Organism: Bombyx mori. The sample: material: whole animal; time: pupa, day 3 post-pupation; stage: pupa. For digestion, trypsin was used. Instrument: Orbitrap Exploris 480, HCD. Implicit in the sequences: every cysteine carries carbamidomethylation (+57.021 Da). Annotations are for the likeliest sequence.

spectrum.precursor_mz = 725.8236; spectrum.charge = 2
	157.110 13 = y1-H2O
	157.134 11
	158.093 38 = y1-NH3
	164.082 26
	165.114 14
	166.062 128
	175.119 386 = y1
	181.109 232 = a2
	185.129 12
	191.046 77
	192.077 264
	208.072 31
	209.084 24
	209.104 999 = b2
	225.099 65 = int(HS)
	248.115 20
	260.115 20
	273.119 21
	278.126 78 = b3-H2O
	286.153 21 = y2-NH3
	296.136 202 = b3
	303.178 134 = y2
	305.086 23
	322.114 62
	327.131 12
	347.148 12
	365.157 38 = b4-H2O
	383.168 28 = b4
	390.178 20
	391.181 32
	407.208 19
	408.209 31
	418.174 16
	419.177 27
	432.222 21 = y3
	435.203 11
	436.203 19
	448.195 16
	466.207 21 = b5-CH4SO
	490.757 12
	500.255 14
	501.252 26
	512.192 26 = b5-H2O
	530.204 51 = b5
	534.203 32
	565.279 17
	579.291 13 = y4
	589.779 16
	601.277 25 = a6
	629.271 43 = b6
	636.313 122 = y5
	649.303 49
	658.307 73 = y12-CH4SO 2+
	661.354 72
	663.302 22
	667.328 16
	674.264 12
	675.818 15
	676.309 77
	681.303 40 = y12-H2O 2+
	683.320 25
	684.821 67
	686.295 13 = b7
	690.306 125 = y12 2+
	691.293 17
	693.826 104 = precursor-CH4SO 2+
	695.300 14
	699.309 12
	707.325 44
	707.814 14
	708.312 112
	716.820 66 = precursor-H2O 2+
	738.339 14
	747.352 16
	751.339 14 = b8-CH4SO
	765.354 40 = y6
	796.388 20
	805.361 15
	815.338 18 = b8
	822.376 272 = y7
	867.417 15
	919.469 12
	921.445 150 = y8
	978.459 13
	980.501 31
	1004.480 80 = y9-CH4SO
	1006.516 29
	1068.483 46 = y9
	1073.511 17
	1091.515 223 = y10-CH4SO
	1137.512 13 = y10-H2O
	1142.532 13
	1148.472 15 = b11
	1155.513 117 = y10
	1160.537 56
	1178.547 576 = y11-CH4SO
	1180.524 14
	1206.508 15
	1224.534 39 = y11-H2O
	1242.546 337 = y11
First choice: AHSSM[Oxidation]VGEGFEQR (confidence 99%)
PTMs: oxidation on M5
Elemental formula: C59H91N19O22S
Intensity explained: 72%
Cleavages seen: 12 of 12
Measured neutral mass: 1449.633 Da
Stretches of unproven order: none